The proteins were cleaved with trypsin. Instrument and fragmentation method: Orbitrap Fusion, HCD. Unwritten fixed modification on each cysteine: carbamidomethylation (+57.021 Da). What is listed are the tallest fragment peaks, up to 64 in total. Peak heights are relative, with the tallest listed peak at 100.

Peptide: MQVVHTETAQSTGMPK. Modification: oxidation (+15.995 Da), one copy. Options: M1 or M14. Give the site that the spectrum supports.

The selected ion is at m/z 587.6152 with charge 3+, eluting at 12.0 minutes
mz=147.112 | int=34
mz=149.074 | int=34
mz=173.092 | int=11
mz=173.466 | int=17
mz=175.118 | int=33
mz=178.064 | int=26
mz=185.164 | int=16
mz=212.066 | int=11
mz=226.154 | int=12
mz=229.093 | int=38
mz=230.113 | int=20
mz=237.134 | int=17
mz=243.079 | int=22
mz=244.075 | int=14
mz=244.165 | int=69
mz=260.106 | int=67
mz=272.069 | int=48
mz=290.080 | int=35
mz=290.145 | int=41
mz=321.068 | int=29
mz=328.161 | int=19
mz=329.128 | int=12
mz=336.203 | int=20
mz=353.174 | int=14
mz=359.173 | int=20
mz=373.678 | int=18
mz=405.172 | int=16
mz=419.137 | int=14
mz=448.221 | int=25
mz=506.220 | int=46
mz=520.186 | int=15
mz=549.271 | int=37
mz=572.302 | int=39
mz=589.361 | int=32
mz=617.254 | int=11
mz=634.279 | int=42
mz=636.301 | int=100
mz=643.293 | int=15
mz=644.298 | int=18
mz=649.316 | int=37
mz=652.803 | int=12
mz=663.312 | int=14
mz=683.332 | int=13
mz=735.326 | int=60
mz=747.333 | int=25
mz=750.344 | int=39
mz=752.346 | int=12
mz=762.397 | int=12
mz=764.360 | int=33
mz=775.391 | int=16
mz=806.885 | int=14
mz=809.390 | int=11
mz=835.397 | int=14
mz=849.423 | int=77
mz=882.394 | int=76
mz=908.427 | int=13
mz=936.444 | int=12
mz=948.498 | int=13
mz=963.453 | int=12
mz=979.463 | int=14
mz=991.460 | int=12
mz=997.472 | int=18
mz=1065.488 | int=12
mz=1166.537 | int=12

Assigned site M14: MQVVHTETAQSTGM[+15.9949]PK. Checked against b2 at 260.106, y5 at 549.271 and y6 at 636.301: M14 fits, no fit for M1.

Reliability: near certain, 99%
Identified fragments:
  147.112 y1
  226.154 y2-H2O
  243.079 b2-NH3
  244.165 y2
  260.106 b2
  336.203 internal VVH
  359.173 b3
  373.678 y7-H2O²⁺
  448.221 y4
  549.271 y5
  572.302 y6-CH4SO
  636.301 y6
  643.293 y12-H2O²⁺
  747.333 y7-NH3
  764.360 y7
  806.885 y15-NH3²⁺
  835.397 y8
  908.427 b8-H2O
  936.444 y9
  979.463 b9-H2O
  997.472 b9
  1065.488 y10
  1166.537 y11